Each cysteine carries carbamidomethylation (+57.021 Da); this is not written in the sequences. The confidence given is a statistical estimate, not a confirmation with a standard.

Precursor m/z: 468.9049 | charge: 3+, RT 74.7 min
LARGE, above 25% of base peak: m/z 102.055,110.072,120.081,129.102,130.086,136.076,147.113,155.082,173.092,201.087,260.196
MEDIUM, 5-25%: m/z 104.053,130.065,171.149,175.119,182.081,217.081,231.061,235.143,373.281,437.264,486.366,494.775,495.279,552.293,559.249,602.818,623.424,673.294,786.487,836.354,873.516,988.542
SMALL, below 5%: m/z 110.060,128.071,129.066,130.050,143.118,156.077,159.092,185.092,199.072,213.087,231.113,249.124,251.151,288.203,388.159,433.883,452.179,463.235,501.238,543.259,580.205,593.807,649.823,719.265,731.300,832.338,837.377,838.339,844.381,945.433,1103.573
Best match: AETN(deam)DSYHIILK
Estimated confidence: 0.99
PTMs: deamidation on N4
Chemical formula: C62H97N15O22
Calculated monoisotopic mass: 1403.6933 Da
Mass error: -0.3 ppm
Intensity explained: 66%
Backbone bonds with an ion: 10 of 11
Protein's organism: Homo sapiens
Fragment assignments: 147.113 y1; 260.196 y2; 373.281 y3; 486.366 y4; 623.424 y5; 786.487 y6; 873.516 y7; 437.264 y7++; 988.542 y8; 494.775 y8++; 1103.573 y9; 552.293 y9++; 602.818 y10++; 201.087 b2; 129.102 y1-H2O; 130.086 y1-NH3; 593.807 y10-H2O++; 173.092 a2; 199.072 internal TN(deam)-H2O; 217.081 internal TN(deam); 231.061 internal N(deam)D; 251.151 internal HI; 388.159 internal SYH; 102.055 imm. E; 110.072 imm. H; 136.076 imm. Y; 495.279 y8++ isotope

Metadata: This sample is of Homo sapiens origin. Recorded for this sample: material: peripheral blood mononuclear cell nuclear extract; treatment: none (nuclear proteome); extract: nuclear extract, FASP digest; method: label-free, SAX fractionation; fraction: SAX pH 5. Digestion: trypsin. Fragmentation type: HCD.